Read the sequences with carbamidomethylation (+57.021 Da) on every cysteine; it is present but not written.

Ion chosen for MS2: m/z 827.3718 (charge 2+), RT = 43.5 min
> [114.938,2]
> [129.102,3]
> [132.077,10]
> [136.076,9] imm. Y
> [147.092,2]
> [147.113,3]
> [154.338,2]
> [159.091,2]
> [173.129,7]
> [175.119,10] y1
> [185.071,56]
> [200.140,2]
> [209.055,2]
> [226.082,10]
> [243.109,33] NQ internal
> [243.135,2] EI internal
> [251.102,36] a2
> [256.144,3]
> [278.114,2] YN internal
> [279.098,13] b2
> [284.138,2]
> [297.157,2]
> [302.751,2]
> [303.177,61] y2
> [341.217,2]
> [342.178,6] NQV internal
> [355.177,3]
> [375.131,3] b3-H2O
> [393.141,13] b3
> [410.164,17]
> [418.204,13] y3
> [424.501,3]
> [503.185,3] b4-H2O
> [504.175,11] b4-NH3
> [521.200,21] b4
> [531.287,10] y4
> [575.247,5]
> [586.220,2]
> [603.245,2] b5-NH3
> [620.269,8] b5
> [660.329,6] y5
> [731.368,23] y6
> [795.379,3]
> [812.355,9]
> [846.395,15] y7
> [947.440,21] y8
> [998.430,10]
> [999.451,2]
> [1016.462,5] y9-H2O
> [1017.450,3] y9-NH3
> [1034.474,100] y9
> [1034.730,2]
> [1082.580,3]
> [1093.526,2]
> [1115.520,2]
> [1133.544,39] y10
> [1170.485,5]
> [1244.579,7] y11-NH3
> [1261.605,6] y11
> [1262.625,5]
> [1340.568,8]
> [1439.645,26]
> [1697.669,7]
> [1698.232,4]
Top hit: DYNQVSTDAEIDQR
Confidence in the match: very high
Runners-up: none
Modifications: none; Chemical formula: C67H104N20O29; Calculated monoisotopic mass: 1652.7278 Da; From protein: RH47216p (CG10220, A1Z9W2); Position in protein: 232-245; Observed mass: 1652.729 Da

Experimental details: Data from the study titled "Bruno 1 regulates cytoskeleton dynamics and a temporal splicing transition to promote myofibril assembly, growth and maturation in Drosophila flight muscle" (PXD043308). Sample species: Drosophila melanogaster. Dissected flight muscle (30 flies per sample) processed with iST kit (trypsin); peptides separated on 25 cm C18 nanoLC column, 100 min gradient; Q Exactive HF, data-dependent top-10 acquisition, label-free. The sample: material: flight muscle. The digestion used trypsin. How were the spectra acquired? On Q Exactive HF, using HCD.